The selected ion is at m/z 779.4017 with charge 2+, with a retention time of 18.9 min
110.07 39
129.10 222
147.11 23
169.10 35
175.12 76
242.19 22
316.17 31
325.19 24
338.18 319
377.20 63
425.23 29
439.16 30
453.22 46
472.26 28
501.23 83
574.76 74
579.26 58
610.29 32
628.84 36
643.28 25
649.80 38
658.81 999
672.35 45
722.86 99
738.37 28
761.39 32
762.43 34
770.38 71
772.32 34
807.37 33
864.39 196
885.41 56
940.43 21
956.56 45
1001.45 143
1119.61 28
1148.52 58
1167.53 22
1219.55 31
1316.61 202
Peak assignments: 175.12 is y1, 377.20 is y3, 579.26 is y5, 807.37 is y7, 864.39 is y8, 1001.45 is y9, 501.23 is y9++, 1148.52 is y10, 574.76 is y10++, 1219.55 is y11, 610.29 is y11++, 1316.61 is y12, 658.81 is y12++, 722.86 is y13++, 242.19 is b2, 649.80 is y12-H2O++, 169.10 is int. PA, 316.17 is int. PAF, 453.22 is int. PAFH, 110.07 is imm H
Top candidate: IKPAFHGLDSDMAR, probability 99%
Modified residues: none | Share of listed intensity explained: 67% | Backbone bonds with an ion: 10 of 13 | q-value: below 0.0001 | Protein match: AhpF family protein/thioredoxin reductase (DVU_0283, Q72FD1) | Position in protein: 164-177 | Taxon: Nitratidesulfovibrio vulgaris

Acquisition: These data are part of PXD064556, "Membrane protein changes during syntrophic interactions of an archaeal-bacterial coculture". Species in the dataset: Nitratidesulfovibrio vulgaris str. Hildenborough and Methanococcus maripaludis S2. Recorded for this sample: material: whole cells; medium: CCMA medium, anaerobic, 37 °C; time: stationary phase. Proteins were digested with trypsin. Fragment spectra were generated by HCD and measured on Orbitrap Exploris 480.